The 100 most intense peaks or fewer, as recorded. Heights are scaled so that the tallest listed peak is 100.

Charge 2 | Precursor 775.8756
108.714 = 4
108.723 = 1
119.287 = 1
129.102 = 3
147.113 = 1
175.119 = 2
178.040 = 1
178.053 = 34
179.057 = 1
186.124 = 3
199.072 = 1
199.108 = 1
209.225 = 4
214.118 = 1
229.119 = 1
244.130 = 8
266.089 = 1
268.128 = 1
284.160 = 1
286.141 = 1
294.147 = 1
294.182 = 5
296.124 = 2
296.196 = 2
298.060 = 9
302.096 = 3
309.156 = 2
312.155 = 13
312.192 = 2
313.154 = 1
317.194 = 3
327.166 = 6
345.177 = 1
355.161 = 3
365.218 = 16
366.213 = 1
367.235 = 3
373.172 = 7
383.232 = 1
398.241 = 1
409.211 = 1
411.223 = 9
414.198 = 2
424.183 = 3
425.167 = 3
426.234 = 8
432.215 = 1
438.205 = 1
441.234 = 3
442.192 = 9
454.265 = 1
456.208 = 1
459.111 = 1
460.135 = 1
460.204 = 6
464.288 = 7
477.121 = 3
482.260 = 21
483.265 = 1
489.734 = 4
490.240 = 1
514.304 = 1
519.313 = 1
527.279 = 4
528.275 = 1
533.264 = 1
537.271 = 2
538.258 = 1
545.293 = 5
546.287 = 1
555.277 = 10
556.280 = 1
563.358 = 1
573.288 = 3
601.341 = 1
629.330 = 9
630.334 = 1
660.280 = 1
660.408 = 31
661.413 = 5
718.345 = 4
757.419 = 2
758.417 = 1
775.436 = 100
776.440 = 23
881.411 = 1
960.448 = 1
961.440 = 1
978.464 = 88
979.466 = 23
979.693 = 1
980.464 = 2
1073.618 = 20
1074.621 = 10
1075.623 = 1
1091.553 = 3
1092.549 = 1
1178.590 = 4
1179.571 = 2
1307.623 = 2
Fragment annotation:
  175.12 y1
  244.13 b3
  268.13 int. GVE-H2O
  286.14 int. GVE
  317.19 y3
  345.18 a4
  355.16 b4-H2O
  373.17 b4
  432.22 y4
  442.19 b5-H2O
  460.20 b5
  489.73 y9^2
  490.24 y9^2 M+1
  533.26 y5
  537.27 y10-H2O^2
  545.29 a6
  555.28 b6-H2O
  556.28 b6-H2O M+1
  573.29 b6
  718.35 y7
  881.41 y8
  960.45 y9-H2O
  961.44 y9-NH3
  978.46 y9
  979.47 y9 M+1
  980.46 y9 M+2
  1091.55 y10
  1092.55 y10 M+1
  1178.59 y11
  1307.62 y12
Best match: SGVESIPYGQTDAAR (99%)
Calculated monoisotopic mass: 1549.7372 Da | Error: -0.4 ppm | Bond coverage: 10 of 14 | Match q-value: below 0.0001 | Protein: Arginine ABC transporter permease (BSQ50_11605, A0A3Q8CQ60) | Taxon: Liquorilactobacillus nagelii

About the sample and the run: Label-free proteomics of water kefir lactic acid bacteria (Lactobacillus nagelii and Lactobacillus hordei) grown alone or in co-culture with Saccharomyces cerevisiae, to predict metabolic exchange between bacteria and yeast. Cultures were grown in water kefir medium for 10 h in triplicate; this dataset holds a single-culture L. hordei run. The sample: organism: Liquorilactobacillus hordei; strain: TMW 1.1822; material: whole culture cells; treatment: none (single culture); time: 10 hour; medium: water kefir medium. The proteins were cleaved with trypsin. Note that the data were acquired on Q Exactive HF with HCD fragmentation.